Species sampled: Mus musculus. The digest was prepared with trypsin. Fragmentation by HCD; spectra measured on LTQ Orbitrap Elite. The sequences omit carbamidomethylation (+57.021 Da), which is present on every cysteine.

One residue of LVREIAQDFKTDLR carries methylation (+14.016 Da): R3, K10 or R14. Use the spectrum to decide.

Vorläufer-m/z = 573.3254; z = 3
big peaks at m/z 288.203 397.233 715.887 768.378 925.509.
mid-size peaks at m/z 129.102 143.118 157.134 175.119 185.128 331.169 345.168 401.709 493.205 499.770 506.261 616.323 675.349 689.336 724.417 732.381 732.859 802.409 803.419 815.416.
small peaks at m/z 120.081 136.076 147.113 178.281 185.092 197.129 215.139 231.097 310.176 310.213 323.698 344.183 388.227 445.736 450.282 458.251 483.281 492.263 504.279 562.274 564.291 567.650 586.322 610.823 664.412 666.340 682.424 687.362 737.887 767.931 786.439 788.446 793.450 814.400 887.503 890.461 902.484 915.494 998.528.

The site of modification is K10; the peptide is LVREIAQDFK[+14.0157]TDLR. There is a fit between y1 at 175.119, y2 at 288.203 and b12^2+ at 715.887 and K10, and none between y1 at 175.119, y2 at 288.203 and b12^2+ at 715.887 and R14. Supporting ion data: y6^2+ at 397.233, b6 at 682.424 and b8 at 925.509. Fit: K10, not R3.

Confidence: probable, 90%
Marked peaks: 120.081: imm(F); 157.134: internal-IA-CO; 175.119: y1; 185.128: internal-IA; 288.203: y2; 323.698: y5^2+; 388.227: y6-H2O^2+; 397.233: y6^2+; 445.736: y7-H2O^2+; 504.279: y4; 506.261: internal-DFK[+14.0157]T; 567.650: prec-NH3^3+; 664.412: b6-H2O; 682.424: b6; 715.887: b12^2+; 793.450: y6; 925.509: b8